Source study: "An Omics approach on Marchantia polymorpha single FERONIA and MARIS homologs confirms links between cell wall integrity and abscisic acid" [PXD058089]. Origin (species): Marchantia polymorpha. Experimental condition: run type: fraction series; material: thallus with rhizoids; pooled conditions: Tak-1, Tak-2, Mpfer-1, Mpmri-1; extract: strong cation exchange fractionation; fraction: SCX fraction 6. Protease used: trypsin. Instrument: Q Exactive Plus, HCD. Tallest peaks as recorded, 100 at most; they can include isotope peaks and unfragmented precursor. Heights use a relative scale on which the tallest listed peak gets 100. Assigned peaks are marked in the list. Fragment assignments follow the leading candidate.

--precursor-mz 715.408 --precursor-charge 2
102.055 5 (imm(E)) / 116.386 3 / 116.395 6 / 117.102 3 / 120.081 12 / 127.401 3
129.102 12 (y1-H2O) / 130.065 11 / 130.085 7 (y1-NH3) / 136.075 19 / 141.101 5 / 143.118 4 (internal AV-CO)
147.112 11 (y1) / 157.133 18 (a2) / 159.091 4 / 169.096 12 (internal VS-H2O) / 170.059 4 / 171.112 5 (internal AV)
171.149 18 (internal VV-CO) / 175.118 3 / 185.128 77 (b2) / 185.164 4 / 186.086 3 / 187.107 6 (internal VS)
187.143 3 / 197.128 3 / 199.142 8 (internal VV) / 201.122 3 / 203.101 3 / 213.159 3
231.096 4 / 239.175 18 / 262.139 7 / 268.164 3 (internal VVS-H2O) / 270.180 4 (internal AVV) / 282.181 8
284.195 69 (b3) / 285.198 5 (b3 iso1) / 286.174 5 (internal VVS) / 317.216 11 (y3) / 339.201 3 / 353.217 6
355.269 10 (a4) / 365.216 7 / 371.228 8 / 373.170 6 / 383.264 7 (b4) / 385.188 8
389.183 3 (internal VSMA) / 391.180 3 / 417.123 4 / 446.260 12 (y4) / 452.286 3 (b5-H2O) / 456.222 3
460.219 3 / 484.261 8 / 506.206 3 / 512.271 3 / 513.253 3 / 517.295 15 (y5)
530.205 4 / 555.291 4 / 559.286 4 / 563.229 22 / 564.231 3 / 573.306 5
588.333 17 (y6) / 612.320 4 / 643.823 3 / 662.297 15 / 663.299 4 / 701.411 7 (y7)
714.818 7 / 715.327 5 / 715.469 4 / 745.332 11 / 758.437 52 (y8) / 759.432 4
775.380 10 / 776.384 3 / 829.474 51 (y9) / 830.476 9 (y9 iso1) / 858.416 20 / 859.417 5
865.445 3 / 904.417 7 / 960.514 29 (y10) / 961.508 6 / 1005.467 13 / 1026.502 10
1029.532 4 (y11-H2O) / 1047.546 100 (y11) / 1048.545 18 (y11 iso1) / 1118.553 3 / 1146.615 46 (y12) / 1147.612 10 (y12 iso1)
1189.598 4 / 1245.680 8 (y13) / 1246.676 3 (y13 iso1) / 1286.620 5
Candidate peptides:
1. LAVVSMAGLAAEGLK, high
Elemental formula: C63H112N16O19S
Calculated monoisotopic mass: 1428.8010 Da
Matched intensity: 64%
Bonds covered: 12 of 14
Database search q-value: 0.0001
Neutral mass: 1428.801 Da
Residues the ladder does not order: L1-A2, G13-L14
Looks chimeric with: SKLDDDAIPALTEIVGDEDK (3+), giving y2 262.14, y3 391.18, y4 506.21, y5 563.23, y6 662.30, b7 745.33, y7 775.38, b8 858.42, y8 904.42, y9 1005.47, b10 1026.50, y10 1118.55